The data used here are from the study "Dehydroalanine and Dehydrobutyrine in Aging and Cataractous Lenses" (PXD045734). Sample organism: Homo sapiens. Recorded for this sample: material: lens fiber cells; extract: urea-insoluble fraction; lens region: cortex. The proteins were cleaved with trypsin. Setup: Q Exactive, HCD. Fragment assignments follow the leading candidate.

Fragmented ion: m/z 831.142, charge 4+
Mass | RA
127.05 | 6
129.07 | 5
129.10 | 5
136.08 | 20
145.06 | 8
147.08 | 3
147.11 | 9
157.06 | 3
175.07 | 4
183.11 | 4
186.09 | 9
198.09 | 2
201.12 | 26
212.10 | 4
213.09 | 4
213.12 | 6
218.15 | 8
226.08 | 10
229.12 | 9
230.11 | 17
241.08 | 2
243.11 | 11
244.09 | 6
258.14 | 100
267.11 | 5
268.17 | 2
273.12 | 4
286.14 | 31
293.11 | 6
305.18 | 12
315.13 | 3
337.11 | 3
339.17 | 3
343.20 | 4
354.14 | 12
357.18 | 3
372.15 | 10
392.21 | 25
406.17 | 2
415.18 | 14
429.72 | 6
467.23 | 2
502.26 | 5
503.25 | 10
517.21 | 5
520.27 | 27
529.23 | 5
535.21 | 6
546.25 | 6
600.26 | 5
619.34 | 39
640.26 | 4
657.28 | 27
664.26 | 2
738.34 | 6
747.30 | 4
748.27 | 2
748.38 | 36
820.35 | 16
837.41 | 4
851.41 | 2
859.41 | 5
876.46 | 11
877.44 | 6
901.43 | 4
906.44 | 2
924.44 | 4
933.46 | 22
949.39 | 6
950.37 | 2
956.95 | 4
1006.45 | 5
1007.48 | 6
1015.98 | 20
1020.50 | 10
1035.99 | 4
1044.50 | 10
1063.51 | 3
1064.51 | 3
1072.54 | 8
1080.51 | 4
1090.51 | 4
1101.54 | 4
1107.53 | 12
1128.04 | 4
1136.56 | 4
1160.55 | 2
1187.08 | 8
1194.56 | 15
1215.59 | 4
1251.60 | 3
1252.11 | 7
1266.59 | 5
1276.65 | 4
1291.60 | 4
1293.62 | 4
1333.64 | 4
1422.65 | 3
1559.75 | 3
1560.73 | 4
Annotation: y1 +K (147.11); y2 +A (218.15); y3 +S (305.18); y4 +S (392.21); y5 +Q (520.27); y6 +V (619.34); y7 +E (748.38); y9 +GQ (933.46); y9++ (467.23); y10 +S (1020.50); y11 +S (1107.53); y12 +S (1194.56); y13 +V (1293.62); y17++ (901.43); y19++ +TQ (1015.98); y20++ +I (1072.54); y21++ +Q (1136.56); y22++ +T (1187.08); y23++ +E (1251.60); b2 +(+57.02)-DI (286.14); b3 +E (415.18); b4 +N (529.23); b5 +Q (657.28); b6 +Y (820.35); b7 +E (949.39); y1-H2O (129.10); y2-NH3 (201.12); y5-H2O (502.26); y5-NH3 (503.25); y8-NH3 (859.41); y8-H2O++ (429.72); y11-NH3 (1090.51); y18-NH3++ (956.95); y19-NH3++ (1007.48); y21-NH3++ (1128.04); b5-NH3 (640.26); b16-NH3++ (1006.45); a1 (145.06); a2 (258.14); int SS-CO (147.08); int SS-H2O (157.06); int SS (175.07); int GQ (186.09); int TQ-H2O (212.10); int EN-H2O (226.08); int EV (229.12); int TQ (230.11); int NQ (243.11); int EN (244.09); int EH (267.11); int SGQ (273.12); int YE (293.11); int GQE (315.13); int IEN-H2O (339.17); int TQI (343.20); int ENQ-H2O (354.14); int IEN (357.18); int ENQ (372.15); int NQY (406.17); int ENQY (535.21); imm(Y) (136.08); y23++ isotope (1252.11)
Call: (+57.02)-DIENQYETQITQIEHEVSSSGQEVQSSAK
Reliability: 0.70